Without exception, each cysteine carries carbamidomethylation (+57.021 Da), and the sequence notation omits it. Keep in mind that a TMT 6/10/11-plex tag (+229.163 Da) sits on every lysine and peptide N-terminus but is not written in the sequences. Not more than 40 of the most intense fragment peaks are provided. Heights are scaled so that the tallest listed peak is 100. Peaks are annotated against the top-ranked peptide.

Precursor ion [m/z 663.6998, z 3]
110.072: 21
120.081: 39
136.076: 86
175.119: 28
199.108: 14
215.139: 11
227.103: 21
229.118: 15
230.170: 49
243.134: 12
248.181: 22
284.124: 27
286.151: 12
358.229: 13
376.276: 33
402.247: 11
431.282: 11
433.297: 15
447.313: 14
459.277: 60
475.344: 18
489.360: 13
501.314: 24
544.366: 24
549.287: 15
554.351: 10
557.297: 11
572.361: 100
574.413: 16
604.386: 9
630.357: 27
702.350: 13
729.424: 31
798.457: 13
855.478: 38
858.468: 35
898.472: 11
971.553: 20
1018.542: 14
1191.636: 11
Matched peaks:
  175.119 y1
  402.247 y3
  501.314 y4
  630.357 y5
  729.424 y6
  858.468 y7
  971.553 y8
  1191.636 y10
  358.229 b2
  459.277 b3
  572.361 b4
  798.457 b6
  855.478 b7
  1018.542 b8
  286.151 y2-NH3
  554.351 b4-H2O
  431.282 a3
  544.366 a4
  199.108 int. PE-CO
  215.139 int. TI
  227.103 int. PE
  229.118 int. EV
  243.134 int. LE
  284.124 int. PEG
  136.076 Imm-Y
  230.170 intact tag
Best candidate: GATIPEGYLEVEVVQR, probability 99%
Theoretical neutral mass: 1988.0781 Da | Mass error: -0.3 ppm | Intensity explained: 74% | Bond coverage: 12 of 15 | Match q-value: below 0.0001 | Protein match: SqdB (sqdB, Q54734) | Observed mass: 1988.078 Da | Stretches of unproven order: G1-A2, P5-E6, V14-Q15

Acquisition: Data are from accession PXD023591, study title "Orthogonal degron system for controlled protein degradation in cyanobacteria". Sample: Synechococcus elongatus PCC 7942 = FACHB-805. Sample conditions: strain: PCC 7942; method: TMT labelling, nanoLC-MS/MS Q Exactive HF-X, HCD DDA; mixed conditions: uninduced, 2 h induced, 4 h induced degron system (3 replicates each). Peptides were produced with trypsin as the protease.